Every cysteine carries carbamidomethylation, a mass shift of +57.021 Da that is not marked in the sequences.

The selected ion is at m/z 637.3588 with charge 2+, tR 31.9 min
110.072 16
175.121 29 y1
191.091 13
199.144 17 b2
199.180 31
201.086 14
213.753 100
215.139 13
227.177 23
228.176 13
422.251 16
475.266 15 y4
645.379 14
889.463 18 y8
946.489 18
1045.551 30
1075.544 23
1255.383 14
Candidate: VVSVSVIDQTAR
Probability correct: 90%
Molecular formula: C54H96N16O19
Precursor error: -0.6 ppm
Explained intensity: 19%
Cleavages seen: 4 of 11
Taxon: Mycobacterium tuberculosis
Order not shown by the fragments: S3-V4, S5-D8, Q9-A11

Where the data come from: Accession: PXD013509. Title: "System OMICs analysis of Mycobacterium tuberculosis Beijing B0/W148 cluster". The origin of the sample is Mycobacterium tuberculosis. The sample: material: cells; medium: Middlebrook 7H9 with OADC; extract: whole-cell lysate, in-gel trypsin digest. Protein cleavage by trypsin. Data acquired on Q Exactive.